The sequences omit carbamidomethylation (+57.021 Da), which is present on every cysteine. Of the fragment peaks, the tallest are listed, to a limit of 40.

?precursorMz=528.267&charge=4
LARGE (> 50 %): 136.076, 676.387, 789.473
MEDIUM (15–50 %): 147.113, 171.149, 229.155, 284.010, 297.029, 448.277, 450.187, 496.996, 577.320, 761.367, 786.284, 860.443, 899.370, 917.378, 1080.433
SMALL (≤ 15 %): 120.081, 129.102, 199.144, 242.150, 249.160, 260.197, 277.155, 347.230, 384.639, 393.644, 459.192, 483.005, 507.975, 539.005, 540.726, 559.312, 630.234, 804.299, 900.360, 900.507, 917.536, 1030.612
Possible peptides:
#1 M[Oxidation]SHGSNSSLYLQLVETSLK [0.99]
Modifications: oxidation on M1 | Theoretical neutral mass: 2109.0412 Da | Bond coverage: 12 of 18 | Protein's organism: Homo sapiens
Ion assignments: 136.076 is imm. Y; 676.387 is y6; 789.473 is y7; 577.320 is y5; 917.378 is b9; 448.277 is y4; 1080.433 is b10; 899.370 is b9-H2O; 786.284 is b8-H2O; 450.187 is b9-H2O²⁺; 147.113 is y1; 242.150 is int. LQ; 917.536 is y8; 347.230 is y3; 277.155 is int. LY; 900.507 is y8-NH3; 559.312 is y5-H2O; 540.726 is b10²⁺; 249.160 is int. LY-CO; 393.644 is b8-H2O²⁺; 129.102 is y1-H2O; 804.299 is b8; 459.192 is b9²⁺; 630.234 is b6; 260.197 is y2; 900.360 is b9-NH3; 1030.612 is y9

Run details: Sample origin: Homo sapiens. Proteins were proteolysed with trypsin. Ion dissociation was performed by HCD.